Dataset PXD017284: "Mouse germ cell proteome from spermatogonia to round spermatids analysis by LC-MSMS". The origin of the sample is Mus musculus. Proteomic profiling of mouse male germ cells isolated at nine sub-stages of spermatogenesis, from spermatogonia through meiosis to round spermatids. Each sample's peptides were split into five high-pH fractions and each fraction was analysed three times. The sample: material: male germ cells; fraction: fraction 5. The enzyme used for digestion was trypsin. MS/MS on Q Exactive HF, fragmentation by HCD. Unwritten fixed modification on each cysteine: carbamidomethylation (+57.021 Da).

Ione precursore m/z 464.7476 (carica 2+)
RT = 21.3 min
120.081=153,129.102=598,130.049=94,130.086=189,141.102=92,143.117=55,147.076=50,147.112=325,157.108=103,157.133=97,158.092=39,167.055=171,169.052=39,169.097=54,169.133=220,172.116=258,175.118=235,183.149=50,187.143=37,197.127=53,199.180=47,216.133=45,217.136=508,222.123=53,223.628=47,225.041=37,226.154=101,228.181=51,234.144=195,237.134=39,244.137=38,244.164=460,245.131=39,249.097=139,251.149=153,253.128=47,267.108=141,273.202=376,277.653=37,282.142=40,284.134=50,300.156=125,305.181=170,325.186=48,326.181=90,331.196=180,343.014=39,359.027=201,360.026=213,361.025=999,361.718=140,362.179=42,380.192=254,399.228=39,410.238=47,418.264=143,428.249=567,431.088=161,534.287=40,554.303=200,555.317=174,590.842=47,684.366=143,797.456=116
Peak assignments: 129.102 (y1-H2O); 130.086 (y1-NH3); 147.112 (y1); 216.133 (y2-H2O); 217.136 (a2); 234.144 (y2); 245.131 (b2); 305.181 (y3); 362.179 (internal-LEH-H2O); 380.192 (internal-LEH); 399.228 (y7++); 418.264 (y4); 684.366 (y6); 797.456 (y7)
Putative IDs:
* MLEHLASK | firm, 99%
Modifications: none; Molecular formula: C40H69N11O12S; Precursor error: -4.5 ppm; Bonds covered: 6 of 7; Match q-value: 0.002; Protein match: Neutral alpha-glucosidase AB (Ganab, Q8BHN3); Residues: 452-459; Organism: Mus musculus; Precursor neutral mass: 927.481 Da